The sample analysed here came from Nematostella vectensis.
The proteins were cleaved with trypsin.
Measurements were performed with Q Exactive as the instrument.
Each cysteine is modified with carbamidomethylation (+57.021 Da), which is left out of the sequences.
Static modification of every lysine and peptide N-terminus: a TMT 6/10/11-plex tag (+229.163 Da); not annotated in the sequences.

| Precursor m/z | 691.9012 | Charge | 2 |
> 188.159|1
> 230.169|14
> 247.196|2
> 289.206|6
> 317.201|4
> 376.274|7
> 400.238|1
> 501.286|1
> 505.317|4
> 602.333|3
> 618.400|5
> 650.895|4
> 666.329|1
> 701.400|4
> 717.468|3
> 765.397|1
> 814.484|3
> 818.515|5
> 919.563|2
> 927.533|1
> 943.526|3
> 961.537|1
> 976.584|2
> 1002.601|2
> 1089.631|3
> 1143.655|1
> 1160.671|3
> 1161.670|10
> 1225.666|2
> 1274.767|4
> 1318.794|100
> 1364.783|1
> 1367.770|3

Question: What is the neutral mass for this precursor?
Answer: Using (m/z − 1.00728) × 2, the mass is 1381.788 Da.

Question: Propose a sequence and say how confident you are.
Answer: SM(+15.99)TTVLEK (confident)

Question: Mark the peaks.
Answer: 230.169 -> cleaved tag, 376.274 -> y(1), 289.206 -> a(1), 618.400 -> y(3), 818.515 -> y(5), 701.400 -> b(5)-CH4SO, 505.317 -> y(2), 317.201 -> b(1), 602.333 -> b(4)-CH4SO, 943.526 -> b(7)-CH4SO, 814.484 -> b(6)-CH4SO, 717.468 -> y(4), 919.563 -> y(6), 1002.601 -> y(7)-CH4SO, 400.238 -> b(2)-CH4SO, 501.286 -> b(3)-CH4SO, 765.397 -> b(5), 666.329 -> b(4)

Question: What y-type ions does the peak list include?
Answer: y1, y2, y3, y4, y5 and y6.

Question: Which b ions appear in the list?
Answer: b1, b4 and b5.

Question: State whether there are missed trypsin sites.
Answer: There are none.

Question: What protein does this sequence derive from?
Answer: Calcium-transporting ATPase (NEMVEDRAFT_v1g166010, A7S3H9), residues 521 to 528.